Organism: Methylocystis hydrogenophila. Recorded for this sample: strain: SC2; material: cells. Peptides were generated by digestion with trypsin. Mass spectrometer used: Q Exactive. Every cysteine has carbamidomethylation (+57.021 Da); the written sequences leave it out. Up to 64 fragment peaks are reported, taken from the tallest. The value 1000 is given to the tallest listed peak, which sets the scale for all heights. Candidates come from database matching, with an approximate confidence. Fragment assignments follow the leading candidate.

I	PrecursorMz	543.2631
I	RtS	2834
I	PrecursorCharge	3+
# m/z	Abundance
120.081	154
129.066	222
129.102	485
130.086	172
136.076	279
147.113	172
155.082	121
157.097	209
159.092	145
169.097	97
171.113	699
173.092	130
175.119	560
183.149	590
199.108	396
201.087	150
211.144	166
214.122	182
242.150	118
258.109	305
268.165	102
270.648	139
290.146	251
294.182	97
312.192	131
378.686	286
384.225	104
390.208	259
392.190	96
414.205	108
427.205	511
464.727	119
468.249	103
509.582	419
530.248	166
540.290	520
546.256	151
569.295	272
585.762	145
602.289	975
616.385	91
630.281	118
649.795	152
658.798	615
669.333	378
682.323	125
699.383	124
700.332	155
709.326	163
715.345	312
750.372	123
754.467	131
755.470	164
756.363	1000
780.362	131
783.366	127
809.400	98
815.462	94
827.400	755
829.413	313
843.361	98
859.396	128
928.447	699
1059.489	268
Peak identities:
ion	m/z
y1+ +R	175.119
y2+ +D	290.146
y6+	756.363
y6++	378.686
y7+ +A	827.400
y7++	414.205
y8+ +T	928.447
y8++	464.727
y9+ +M	1059.489
y9++	530.248
y12++ +GAE	658.798
y13++ +I	715.345
y14+++ +P	509.582
b2+ +TP	199.108
b3+ +I	312.192
b6+ +GAE	569.295
b7+ +M	700.332
y10-H2O++	585.762
y12-H2O++	649.795
b3-H2O+	294.182
b7-H2O+	682.323
b8-H2O+	783.366
a2+	171.113
internal GA	129.066
internal TA-H2O	155.082
internal TA	173.092
internal PI-CO	183.149
internal AE	201.087
internal PI	211.144
internal IGA	242.150
internal GAE	258.109
internal PIG	268.165
internal PIGAE	468.249
Possible identities:
1. TPIGAEMTAGE[+14.0157]LH[+15.9949]DR (confidence 90%)
Modified residues: methylation on E11 and oxidation on H13 | Elemental formula: C67H110N20O25S | Calculated mass: 1626.7672 Da | Precursor mass error: +0.2 ppm | Matched intensity: 59% | Backbone bonds with an ion: 9 of 14 | Precursor neutral mass: 1626.767 Da